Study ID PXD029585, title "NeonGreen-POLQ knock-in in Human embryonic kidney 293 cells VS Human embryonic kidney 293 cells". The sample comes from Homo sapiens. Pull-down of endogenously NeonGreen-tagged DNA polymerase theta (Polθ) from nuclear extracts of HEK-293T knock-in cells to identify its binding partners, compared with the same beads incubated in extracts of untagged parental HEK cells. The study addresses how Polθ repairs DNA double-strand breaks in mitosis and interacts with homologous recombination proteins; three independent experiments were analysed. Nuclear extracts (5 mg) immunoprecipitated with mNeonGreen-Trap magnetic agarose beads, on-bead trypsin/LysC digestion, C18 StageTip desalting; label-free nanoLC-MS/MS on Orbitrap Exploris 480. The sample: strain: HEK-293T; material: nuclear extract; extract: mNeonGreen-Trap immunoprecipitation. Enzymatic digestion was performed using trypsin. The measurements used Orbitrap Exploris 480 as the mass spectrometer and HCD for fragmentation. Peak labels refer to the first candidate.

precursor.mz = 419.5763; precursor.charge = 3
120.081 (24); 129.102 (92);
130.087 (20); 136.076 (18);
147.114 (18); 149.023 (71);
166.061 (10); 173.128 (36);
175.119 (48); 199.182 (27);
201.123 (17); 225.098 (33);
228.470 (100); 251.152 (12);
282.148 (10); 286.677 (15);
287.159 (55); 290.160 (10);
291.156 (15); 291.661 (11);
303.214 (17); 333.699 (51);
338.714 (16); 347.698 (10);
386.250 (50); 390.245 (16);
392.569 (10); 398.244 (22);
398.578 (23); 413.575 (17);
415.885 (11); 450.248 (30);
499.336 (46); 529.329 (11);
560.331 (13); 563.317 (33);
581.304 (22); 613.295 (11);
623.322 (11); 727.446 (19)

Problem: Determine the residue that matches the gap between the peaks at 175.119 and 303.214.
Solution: That is a gap of 128.095, so it matches lysine (K) (residue mass 128.095).

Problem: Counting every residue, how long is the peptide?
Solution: It contains 10 residues.

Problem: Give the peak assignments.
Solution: y1 175.119, y2 303.214, y3 450.248, y5^2 338.714, y9^2 560.331, b2 225.098, b5 581.304, b5^2 291.156, b6^2 347.698, y3-64 386.250, y4-64 499.336, y6-64 727.446, b5-18^2 282.148, p-64^3 398.244, p-18^3 413.575, p-64^3+i 398.578

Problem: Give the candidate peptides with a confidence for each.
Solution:
- HSLKDILM(+15.99)KR (0.99)

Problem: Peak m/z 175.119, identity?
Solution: m/z 175.119 is identified as y1, representing the last residue (R), charge 1+.

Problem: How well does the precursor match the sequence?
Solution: Calculation gives m/z 419.5763, hence an error of 0.0 ppm.